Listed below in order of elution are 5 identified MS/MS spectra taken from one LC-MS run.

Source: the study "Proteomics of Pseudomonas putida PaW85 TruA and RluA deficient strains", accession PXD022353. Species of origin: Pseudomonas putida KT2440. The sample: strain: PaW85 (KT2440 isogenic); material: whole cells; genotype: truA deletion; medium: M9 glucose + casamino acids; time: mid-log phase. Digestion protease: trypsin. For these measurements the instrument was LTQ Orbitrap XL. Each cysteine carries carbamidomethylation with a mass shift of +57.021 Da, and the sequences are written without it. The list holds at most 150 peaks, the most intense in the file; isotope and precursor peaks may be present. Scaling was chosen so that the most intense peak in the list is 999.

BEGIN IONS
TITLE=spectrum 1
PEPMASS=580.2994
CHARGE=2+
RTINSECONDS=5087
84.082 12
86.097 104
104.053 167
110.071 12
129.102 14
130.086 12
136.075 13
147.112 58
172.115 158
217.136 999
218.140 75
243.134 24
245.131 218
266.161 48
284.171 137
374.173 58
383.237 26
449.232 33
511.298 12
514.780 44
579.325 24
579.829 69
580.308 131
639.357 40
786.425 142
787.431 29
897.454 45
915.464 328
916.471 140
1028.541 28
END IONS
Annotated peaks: immonium K-NH3 (84.082) | immonium L/I (86.097) | immonium M (104.053) | immonium H (110.071) | y1-H2O (129.102) | y1-NH3 (130.086) | y1 (147.112) | a2 (217.136) | a2 isotope (218.140) | IE internal (243.134) | b2 (245.131) | y2-H2O (266.161) | y2 (284.171) | b3 (374.173) | y3 (383.237) | y7-H2O++ (449.232) | y4 (511.298) | y8++ (514.780) | y5 (639.357) | y6 (786.425) | y6 isotope (787.431) | y7-H2O (897.454) | y7 (915.464) | y7 isotope (916.471) | y8 (1028.541)
Proposed peptides: {"MIEFQQVHK": "very strong, 99%"}
Chemical formula: C52H82N14O14S; Matched intensity: 88%; Backbone bonds with an ion: 8 of 8; Observed mass: 1158.584 Da

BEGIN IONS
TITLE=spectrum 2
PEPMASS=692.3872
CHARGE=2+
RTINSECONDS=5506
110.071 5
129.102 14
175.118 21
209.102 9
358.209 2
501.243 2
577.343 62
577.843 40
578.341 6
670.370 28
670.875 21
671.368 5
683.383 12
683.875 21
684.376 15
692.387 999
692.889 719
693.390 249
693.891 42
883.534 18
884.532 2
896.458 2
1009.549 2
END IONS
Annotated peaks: y1 (175.118) | y3-NH3 (358.209) | b4 (501.243) | y10++ (577.343) | y10++ isotope (577.843) | y10++ 2nd isotope (578.341) | parent-H2O++ (683.383) | parent-NH3++ (683.875) | parent-NH3++ isotope (684.376) | parent++ (692.387) | parent++ isotope (692.889) | parent++ 2nd isotope (693.390) | parent++ 3rd isotope (693.891) | y8 (883.534) | y8 isotope (884.532) | b8 (896.458) | b9 (1009.549)
Proposed peptides: {"TENRGPQLILSR": "strong, 90%"}
Chemical formula: C58H102N20O19; Matched intensity: 96%; Backbone bonds with an ion: 5 of 11; Observed mass: 1382.760 Da

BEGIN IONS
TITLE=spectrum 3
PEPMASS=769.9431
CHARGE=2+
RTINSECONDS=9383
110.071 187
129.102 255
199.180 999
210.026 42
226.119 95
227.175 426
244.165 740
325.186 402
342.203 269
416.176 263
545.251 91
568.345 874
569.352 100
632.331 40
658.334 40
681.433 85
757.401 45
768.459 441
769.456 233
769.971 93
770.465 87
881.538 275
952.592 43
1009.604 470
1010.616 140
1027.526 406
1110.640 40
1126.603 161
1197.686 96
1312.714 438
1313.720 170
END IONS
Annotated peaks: y1-H2O (129.102) | a2 (199.180) | PQ internal (226.119) | b2 (227.175) | y2 (244.165) | PQV internal (325.186) | b3 (342.203) | y5 (568.345) | y5 isotope (569.352) | b7 (658.334) | y6 (681.433) | y8 (881.538) | y9 (952.592) | y10 (1009.604) | y10 isotope (1010.616) | y11 (1110.640) | y12 (1197.686) | y13 (1312.714) | y13 isotope (1313.720)
Proposed peptides: {"IIDSTGALSLPQVPK": "very strong, 99%"}
Chemical formula: C69H119N17O22; Matched intensity: 74%; Backbone bonds with an ion: 9 of 14; Observed mass: 1537.872 Da

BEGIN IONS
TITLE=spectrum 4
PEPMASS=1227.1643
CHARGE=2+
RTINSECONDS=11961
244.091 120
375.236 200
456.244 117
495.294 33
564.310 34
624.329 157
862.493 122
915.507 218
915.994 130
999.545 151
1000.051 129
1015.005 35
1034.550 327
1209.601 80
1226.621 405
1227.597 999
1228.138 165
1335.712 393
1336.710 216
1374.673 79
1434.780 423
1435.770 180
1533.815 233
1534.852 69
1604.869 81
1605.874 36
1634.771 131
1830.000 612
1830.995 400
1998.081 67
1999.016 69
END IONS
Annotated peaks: QD internal (244.091) | y3 (375.236) | b4 (456.244) | PQAVV internal (495.294) | PAPQAV internal (564.310) | b6 (624.329) | y8 (862.493) | y18++ (915.507) | y20++ (999.545) | y20++ isotope (1000.051) | y10 (1034.550) | y13 (1335.712) | y13 isotope (1336.710) | y14 (1434.780) | y16 (1604.869) | y16 isotope (1605.874) | y18 (1830.000) | y18 isotope (1830.995) | y20 (1998.081)
Proposed peptides: {"VLQDPAPQAVVSTLGDSSITVSLR": "strong, 90%"}
Chemical formula: C106H181N29O37; Matched intensity: 60%; Backbone bonds with an ion: 8 of 23; Observed mass: 2452.314 Da

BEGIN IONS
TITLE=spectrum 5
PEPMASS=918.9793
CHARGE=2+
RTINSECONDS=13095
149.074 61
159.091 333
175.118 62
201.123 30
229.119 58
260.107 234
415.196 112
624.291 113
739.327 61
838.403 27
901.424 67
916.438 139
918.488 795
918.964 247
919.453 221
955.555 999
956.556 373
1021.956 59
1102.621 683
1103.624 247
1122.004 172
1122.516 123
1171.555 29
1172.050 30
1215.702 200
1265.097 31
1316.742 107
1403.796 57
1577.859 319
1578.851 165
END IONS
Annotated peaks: y1 (175.118) | LS internal (201.123) | b2 (260.107) | y9 (955.555) | y9 isotope (956.556) | y10 (1102.621) | y10 isotope (1103.624) | y11 (1215.702) | y12 (1316.742) | y13 (1403.796) | y15 (1577.859) | y15 isotope (1578.851)
Proposed peptides: {"MQSSSTLFPVALLSAER": "strong, 90%"}
Chemical formula: C80H133N21O26S; Matched intensity: 56%; Backbone bonds with an ion: 7 of 16; Observed mass: 1835.944 Da